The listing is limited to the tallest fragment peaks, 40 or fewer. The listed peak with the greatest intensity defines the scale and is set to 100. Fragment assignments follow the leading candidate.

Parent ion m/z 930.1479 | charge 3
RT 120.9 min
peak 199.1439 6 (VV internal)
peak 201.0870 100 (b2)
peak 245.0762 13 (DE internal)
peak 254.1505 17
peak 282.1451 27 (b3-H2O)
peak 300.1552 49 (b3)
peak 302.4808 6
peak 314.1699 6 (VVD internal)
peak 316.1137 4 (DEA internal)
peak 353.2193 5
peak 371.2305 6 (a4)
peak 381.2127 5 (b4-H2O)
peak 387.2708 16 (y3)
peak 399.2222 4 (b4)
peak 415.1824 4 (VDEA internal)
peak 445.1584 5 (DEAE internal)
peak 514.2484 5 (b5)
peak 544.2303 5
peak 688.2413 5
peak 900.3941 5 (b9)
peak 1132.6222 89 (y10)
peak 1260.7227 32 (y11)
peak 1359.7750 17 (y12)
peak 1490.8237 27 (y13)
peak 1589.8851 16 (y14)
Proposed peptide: EAVVDEAEGADIVMVKPAMAFLDVLR [0.90]
Formula: C123H202N30O39S2
Calculated mass: 2787.4187 Da
Backbone bonds with an ion: 11 of 25
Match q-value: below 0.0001
Measured neutral mass: 2787.422 Da

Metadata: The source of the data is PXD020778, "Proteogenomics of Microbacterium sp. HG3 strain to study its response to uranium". The sample derives from Microbacterium sp. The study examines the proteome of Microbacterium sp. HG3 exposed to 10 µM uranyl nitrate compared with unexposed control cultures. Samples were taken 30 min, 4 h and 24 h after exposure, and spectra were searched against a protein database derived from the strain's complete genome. Protease: trypsin. Measurements were performed with Q Exactive HF as the instrument.